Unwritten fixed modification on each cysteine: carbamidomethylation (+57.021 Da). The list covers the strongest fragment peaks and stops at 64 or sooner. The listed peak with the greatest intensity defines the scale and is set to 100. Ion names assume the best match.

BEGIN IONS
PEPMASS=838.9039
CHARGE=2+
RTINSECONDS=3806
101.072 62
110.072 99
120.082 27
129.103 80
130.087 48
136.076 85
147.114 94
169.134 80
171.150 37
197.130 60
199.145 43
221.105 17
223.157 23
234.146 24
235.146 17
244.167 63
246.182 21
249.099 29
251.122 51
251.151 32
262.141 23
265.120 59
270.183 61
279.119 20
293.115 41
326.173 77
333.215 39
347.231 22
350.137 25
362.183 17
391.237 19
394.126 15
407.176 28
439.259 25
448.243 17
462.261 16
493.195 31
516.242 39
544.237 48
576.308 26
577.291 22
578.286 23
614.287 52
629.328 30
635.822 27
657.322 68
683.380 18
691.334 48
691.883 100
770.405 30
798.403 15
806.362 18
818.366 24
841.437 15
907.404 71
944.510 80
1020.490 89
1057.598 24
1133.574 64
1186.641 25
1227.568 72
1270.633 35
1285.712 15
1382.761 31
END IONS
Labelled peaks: immonium Q (101.072) | immonium H (110.072) | immonium F (120.082) | y1-H2O (129.103) | y1-NH3 (130.087) | y1 (147.114) | y2 (246.182) | a2 (251.122) | b2 (279.119) | y3 (333.215) | b3 (407.176) | y4 (448.243) | a4 (516.242) | b4 (544.237) | y5 (576.308) | a5 (629.328) | y11++ (635.822) | b5 (657.322) | y6 (691.334) | b6 (770.405) | y7 (806.362) | y8 (907.404) | y9 (1020.490) | y10 (1133.574) | y11 (1270.633)
Possible peptides:
1. MFQHLITDDQDSVK | 0.99
Explained intensity: 45%
Cleavages seen: 12 of 13
Protein match: Protein phosphatase 2A structural subunit (TPD3, Q5ADN1)
Measured neutral mass: 1675.793 Da
Order not fixed by the main ion series: M1-F2
Apparently also in the isolation window: YEPVELPNKETLDK [z=2] - y2 (262.141) | b2 (293.115) | y8 (944.510) | y9 (1057.598) | y10 (1186.641) | y11 (1285.712) | y12 (1382.761)

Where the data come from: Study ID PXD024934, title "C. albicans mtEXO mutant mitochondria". Sampled organism(s): Candida albicans. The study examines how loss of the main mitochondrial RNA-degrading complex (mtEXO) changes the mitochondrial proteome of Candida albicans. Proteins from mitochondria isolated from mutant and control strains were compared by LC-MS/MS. The sample: material: isolated mitochondria; extract: FASP trypsin digest. Enzyme used for proteolysis: trypsin. How were the spectra acquired? On LTQ Orbitrap Elite, using HCD.